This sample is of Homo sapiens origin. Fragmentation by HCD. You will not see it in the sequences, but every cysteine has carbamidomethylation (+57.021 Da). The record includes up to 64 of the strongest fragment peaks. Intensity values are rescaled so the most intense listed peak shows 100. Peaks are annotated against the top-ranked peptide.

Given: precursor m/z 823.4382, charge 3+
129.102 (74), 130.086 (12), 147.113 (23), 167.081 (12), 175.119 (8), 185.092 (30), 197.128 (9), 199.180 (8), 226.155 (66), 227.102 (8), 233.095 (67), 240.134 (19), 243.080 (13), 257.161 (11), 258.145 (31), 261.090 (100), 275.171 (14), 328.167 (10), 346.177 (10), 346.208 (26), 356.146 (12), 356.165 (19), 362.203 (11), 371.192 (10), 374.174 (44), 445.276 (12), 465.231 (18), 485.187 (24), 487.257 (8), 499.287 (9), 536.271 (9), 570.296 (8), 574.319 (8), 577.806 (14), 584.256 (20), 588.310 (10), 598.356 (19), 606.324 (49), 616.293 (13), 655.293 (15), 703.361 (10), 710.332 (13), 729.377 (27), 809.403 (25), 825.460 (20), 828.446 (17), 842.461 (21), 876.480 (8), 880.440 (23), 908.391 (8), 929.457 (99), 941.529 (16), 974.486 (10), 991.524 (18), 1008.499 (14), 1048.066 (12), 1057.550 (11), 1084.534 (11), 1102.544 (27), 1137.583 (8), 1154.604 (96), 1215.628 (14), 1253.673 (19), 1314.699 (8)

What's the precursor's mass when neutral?
Computed: 2467.293 Da. Method: (m/z − 1.00728) × 3.

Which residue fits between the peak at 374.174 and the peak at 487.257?
A residue mass of 113.084, that of leucine or isoleucine (L/I), matches the observed gap of 113.083.

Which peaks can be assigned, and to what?
147.113 = y1 +K, 275.171 = y2 +Q, 346.208 = y3 +A, 445.276 = y4 +V, 574.319 = y5 +E, 703.361 = y6 +E, 929.457 = y8 +PE, 465.231 = y8(2+), 1057.550 = y9 +K, 1154.604 = y10 +P, 577.806 = y10(2+), 1253.673 = y11 +V, 876.480 = y15(2+), 991.524 = y17(2+) +TE, 1048.066 = y18(2+) +L, 261.090 = b2 +EM, 374.174 = b3 +I, 487.257 = b4 +L, 588.310 = b5 +T, 974.486 = b8 +EKE, 1102.544 = b9 +Q, 1215.628 = b10 +I, 1314.699 = b11 +V, 129.102 = y1-H2O, 130.086 = y1-NH3, 257.161 = y2-H2O, 258.145 = y2-NH3, 1137.583 = y10-NH3, 243.080 = b2-H2O, 356.165 = b3-H2O, 570.296 = b5-H2O, 1084.534 = b9-H2O, 233.095 = a2, 346.177 = a3, 197.128 = int. VP, 226.155 = int. PK, 227.102 = int. PE, 356.146 = int. PEE, 371.192 = int. EQI, 485.187 = int. PEEE, 499.287 = int. KEQI, 584.256 = int. PEEEV, 655.293 = int. PEEEVA, 710.332 = int. PKPEEE

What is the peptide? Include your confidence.
EMILTEKEQIVPKPEEEVAQK
Confidence in the match: 99%

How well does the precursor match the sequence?
Theoretical m/z 823.4366; mass error +1.9 ppm.

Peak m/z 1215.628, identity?
mz=1215.628; ion=b10; description=the first 10 residues (EMILTEKEQI), charge 1+

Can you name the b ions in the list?
b2, b3, b4, b5, b8, b9, b10 and b11.

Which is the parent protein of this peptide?
Large ribosomal subunit protein uL22 (RPL17, P18621), residues 147 to 167.